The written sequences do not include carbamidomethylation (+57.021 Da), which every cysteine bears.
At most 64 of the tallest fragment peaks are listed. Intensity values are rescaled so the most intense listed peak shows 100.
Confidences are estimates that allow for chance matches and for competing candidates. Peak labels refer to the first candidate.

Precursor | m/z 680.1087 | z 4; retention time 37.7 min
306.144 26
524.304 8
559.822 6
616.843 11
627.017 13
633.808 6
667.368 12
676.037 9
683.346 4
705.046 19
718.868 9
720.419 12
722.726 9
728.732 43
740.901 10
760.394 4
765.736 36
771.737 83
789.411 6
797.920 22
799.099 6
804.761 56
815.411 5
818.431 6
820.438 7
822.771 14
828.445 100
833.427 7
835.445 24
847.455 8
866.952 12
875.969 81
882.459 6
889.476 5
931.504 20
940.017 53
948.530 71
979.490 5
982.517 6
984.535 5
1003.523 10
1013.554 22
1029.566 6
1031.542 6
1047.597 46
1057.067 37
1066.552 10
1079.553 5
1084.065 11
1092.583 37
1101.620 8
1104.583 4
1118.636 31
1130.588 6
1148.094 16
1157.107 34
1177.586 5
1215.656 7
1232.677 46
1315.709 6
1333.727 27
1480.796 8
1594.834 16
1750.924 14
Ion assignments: y6 at 720.419, y7 at 835.445, y8 at 948.530, y9 at 1047.597, y9++ at 524.304, y10 at 1118.636, y10++ at 559.822, y11 at 1232.677, y11++ at 616.843, y12 at 1333.727, y12++ at 667.368, y13 at 1480.796, y13++ at 740.901, y14 at 1594.834, y14++ at 797.920, y15++ at 847.455, y16 at 1750.924, y16++ at 875.969, y17++ at 940.017, y17+++ at 627.017, y18++ at 1013.554, y18+++ at 676.037, y19++ at 1057.067, y19+++ at 705.046, y20++ at 1092.583, y20+++ at 728.732, y21++ at 1157.107, y21+++ at 771.737, y22+++ at 804.761, y23+++ at 828.445, b3 at 306.144, y8-NH3 at 931.504, y11-NH3 at 1215.656, y12-H2O at 1315.709, y14-NH3++ at 789.411, y20-NH3++ at 1084.065, y21-H2O++ at 1148.094
Possible peptides: {"AYAVEASFKGVNFTNAVIDRVNFGK": 0.99}
Modified residues: none; Calculated mass: 2716.3973 Da; Error: +3.1 ppm; Share of listed intensity explained: 83%; Cleavages seen: 18 of 24; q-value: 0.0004; Precursor neutral mass: 2716.406 Da; Order not shown by the fragments: A1-Y2, R20-K25

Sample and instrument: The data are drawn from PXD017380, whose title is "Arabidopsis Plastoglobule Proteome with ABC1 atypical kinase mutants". The sample was prepared from Arabidopsis thaliana. The sample: strain: Col-0; time: 2.5 weeks growth; medium: soil, 16 hour photoperiod. Peptides were generated by digestion with trypsin. The mass spectrometer used for acquisition was Q Exactive.